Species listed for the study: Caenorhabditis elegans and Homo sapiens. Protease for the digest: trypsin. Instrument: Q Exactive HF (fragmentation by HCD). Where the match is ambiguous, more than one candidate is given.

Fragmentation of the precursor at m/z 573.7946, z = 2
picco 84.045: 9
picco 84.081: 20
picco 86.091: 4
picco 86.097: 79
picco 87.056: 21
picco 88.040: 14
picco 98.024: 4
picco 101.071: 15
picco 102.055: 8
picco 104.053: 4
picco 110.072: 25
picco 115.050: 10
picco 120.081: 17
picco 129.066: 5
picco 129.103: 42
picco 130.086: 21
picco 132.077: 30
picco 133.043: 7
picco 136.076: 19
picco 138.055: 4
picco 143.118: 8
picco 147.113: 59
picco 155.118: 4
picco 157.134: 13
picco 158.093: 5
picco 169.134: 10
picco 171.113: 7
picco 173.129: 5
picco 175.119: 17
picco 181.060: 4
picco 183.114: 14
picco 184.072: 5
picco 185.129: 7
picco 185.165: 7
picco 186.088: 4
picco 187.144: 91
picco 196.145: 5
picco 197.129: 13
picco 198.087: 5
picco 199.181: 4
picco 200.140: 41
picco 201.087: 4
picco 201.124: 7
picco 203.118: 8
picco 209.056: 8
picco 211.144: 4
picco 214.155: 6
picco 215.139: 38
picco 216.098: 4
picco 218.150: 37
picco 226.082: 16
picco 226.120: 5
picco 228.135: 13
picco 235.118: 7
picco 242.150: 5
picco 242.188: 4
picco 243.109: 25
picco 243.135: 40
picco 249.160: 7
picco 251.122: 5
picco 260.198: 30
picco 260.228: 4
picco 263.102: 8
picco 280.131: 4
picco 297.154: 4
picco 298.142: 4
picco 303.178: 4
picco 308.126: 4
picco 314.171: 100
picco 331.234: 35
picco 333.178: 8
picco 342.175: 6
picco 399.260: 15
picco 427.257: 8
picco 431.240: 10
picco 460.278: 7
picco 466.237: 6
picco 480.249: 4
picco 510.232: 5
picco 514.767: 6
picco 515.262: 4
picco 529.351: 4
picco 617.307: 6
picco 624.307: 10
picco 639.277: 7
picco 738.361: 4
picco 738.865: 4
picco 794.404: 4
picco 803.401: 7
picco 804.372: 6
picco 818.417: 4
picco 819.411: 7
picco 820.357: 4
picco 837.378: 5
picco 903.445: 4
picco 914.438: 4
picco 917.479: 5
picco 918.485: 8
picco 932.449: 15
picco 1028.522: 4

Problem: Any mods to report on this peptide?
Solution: No, there is none to report.

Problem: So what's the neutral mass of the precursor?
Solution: First m/z − 1.00728, then × 2: 1145.575 Da.

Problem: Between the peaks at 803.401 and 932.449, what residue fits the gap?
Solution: The gap is 129.048, which matches glutamate (E), residue mass 129.043.

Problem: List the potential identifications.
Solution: TIESVADHFK (99%)

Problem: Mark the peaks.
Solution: 84.05 immonium E-H2O, 84.08 immonium K-NH3, 86.10 immonium L/I, 88.04 immonium D, 102.06 immonium E, 110.07 immonium H, 120.08 immonium F, 129.10 y1-H2O, 130.09 y1-NH3, 147.11 y1, 187.14 a2, 197.13 b2-H2O, 215.14 b2, 431.24 y3, 617.31 y5, 803.40 y7, 914.44 y8-H2O, 932.45 y8